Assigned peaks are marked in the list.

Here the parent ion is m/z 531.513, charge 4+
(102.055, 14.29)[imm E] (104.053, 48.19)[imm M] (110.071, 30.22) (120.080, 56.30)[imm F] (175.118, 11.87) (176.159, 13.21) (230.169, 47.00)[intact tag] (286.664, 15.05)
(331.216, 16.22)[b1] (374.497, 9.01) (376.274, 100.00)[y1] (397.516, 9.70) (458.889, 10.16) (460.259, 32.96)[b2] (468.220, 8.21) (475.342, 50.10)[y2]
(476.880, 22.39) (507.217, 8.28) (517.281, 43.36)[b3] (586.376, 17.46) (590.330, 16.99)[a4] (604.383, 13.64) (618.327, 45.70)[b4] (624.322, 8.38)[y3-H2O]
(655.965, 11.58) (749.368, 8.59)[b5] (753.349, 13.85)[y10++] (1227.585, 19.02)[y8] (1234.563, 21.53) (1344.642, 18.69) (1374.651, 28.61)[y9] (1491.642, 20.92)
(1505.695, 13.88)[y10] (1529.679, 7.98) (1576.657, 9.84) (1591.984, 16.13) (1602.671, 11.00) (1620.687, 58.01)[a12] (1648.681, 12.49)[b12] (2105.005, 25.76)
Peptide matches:
1) (tmt)-TEGTMFSQIPC(cam)EVK(tmt) + a potassium ion in place of a proton (+37.956 Da) (site open) (confidence 90%)

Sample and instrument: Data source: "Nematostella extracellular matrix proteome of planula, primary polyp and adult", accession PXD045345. The sample originates from Nematostella vectensis. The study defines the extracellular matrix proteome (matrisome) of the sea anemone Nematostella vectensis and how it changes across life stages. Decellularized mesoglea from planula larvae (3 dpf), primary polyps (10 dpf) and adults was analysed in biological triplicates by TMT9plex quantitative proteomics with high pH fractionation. Conditions of this sample: material: decellularized mesoglea (extracellular matrix). Protein digestion was performed with trypsin. The instrument was Q Exactive.